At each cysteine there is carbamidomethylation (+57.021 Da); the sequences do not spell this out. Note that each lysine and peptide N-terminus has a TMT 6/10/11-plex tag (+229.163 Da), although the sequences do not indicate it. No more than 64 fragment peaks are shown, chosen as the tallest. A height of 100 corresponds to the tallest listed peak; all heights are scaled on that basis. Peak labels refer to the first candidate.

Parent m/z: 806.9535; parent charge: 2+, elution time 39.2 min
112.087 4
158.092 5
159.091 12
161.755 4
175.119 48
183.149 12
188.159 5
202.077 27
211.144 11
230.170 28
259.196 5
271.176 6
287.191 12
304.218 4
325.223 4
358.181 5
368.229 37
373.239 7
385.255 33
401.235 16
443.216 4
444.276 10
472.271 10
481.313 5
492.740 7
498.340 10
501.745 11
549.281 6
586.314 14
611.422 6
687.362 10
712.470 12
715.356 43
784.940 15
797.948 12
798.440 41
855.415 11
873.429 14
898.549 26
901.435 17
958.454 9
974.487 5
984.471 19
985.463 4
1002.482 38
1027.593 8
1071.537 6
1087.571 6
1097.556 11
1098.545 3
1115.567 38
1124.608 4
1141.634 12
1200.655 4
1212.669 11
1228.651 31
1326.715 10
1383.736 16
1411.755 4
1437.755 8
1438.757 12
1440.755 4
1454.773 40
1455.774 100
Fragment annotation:
| m/z | ion |
|---|---|
| 175.119 | y1 +R |
| 385.255 | y3 +PL |
| 498.340 | y4 +L |
| 611.422 | y5 +L |
| 712.470 | y6 +T |
| 898.549 | y7 +W |
| 1027.593 | y8 +E |
| 1141.634 | y9 +N |
| 1212.669 | y10 +A |
| 1326.715 | y11 +N |
| 287.191 | b1 +G |
| 401.235 | b2 +N |
| 472.271 | b3 +A |
| 586.314 | b4 +N |
| 715.356 | b5 +E |
| 901.435 | b6 +W |
| 1002.482 | b7 +T |
| 1115.567 | b8 +L |
| 1228.651 | b9 +L |
| 158.092 | y1-NH3 |
| 271.176 | y2-NH3 |
| 368.229 | y3-NH3 |
| 481.313 | y4-NH3 |
| 1124.608 | y9-NH3 |
| 984.471 | b7-H2O |
| 985.463 | b7-NH3 |
| 1097.556 | b8-H2O |
| 1098.545 | b8-NH3 |
| 259.196 | a1 |
| 373.239 | a2 |
| 444.276 | a3 |
| 687.362 | a5 |
| 974.487 | a7 |
| 1087.571 | a8 |
| 1200.655 | a9 |
| 797.948 | precursor-H2O++ |
| 798.440 | precursor-NH3++ |
| 183.149 | int(LP-CO) |
| 211.144 | int(LP) |
| 112.087 | immonium R-NH3 |
| 159.091 | immonium W |
| 230.170 | cleaved tag |
Putative peptide: GNANEWTLLPLR, 0.99
Molecular formula: C70[13C]4H118N19[15N]O20 | Explained intensity: 68% | Bonds covered: 10 of 11 | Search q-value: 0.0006 | Observed mass: 1611.892 Da | Order not fixed by the main ion series: P10-L11

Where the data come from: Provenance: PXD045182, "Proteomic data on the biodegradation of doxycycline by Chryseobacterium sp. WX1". Sample organism: Chryseobacterium sp. P567. The sample: strain: WX1; material: cells; time: 24 h; medium: doxycycline degradation medium. Digested with trypsin. Instrument: Orbitrap Exploris 480; fragmentation: HCD.